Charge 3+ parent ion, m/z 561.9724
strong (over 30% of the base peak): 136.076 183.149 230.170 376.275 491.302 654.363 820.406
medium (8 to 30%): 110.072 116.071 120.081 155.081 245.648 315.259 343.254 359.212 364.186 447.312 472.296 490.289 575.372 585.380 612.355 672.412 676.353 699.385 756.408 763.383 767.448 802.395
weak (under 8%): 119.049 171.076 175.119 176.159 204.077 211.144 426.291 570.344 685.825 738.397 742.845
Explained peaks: {"imm(Y)": 136.08, "int(GP)": 155.08, "int(PI-CO)": 183.15, "int(PI)": 211.14, "cleaved tag": 230.17, "a_1": 315.26, "b_1": 343.25, "y_1": 376.28, "b_2-CH4SO": 426.29, "b_2": 490.29, "y_2": 491.30, "b_4-CH4SO": 612.36, "y_3": 654.36, "b_4": 676.35, "b_5-CH4SO": 699.39, "b_6-CH4SO": 756.41, "b_5": 763.38, "y_4": 767.45, "b_6-H2O": 802.40, "b_6": 820.41}
Peptide call: [TMT6plex]-IM[Oxidation]ADSGPIYDK[TMT6plex] (confidence 99%)
Monoisotopic mass: 1682.8955 Da | Precursor error: -0.1 ppm | Intensity explained: 78% | Bonds covered: 9 of 10 | Protein: Thrombospondin-1 (THBS1, P07996) | Residues: 1131-1141 | Protein's organism: Homo sapiens | Precursor neutral mass: 1682.895 Da | Stretches of unproven order: A3-D4

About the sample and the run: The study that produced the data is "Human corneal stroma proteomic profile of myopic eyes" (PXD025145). The sample derives from Homo sapiens. Conditions of this sample: run type: fraction series; material: corneal stroma tissue (surgical lenticule); clinical group: myopia; tmt channels: low myopia (3 pools) and high myopia (3 pools); fraction: fraction 5. Cleavage enzyme: trypsin. Data were collected with HCD fragmentation on Q Exactive.